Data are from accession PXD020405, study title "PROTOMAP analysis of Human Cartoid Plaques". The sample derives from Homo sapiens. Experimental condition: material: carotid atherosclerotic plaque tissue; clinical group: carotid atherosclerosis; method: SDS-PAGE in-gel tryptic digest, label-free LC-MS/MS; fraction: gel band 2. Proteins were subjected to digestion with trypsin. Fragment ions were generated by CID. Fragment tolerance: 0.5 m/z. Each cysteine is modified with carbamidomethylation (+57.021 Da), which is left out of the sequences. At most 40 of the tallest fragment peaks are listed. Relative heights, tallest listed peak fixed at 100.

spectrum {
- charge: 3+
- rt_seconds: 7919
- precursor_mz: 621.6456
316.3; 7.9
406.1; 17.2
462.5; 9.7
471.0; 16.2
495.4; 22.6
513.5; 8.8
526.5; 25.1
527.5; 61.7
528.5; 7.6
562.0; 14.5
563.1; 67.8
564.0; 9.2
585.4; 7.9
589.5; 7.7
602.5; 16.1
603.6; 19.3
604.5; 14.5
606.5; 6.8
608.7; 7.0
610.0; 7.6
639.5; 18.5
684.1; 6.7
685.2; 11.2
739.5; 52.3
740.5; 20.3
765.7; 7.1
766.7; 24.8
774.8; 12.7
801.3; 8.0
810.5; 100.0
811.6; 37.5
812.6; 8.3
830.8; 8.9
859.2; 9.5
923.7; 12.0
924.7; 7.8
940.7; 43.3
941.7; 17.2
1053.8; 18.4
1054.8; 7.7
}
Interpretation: DSLMRHAKGLDQDTFK at M+1 (35%); DSLMRHAKGLDQ(+0.98)DTFK (20%)
Either deamidation, or the instrument picked a heavier isotope.
Neutral mass: 1861.915 Da (M+1 peak)
Peak assignments, assuming the first: 526.5 y9 2+, 603.6 b5, 562.0 y10 2+, 923.7 y8, 462.5 y8 2+, 830.8 y14 2+, 316.3 b3, 585.4 b5-H2O, 924.7 y8 isotope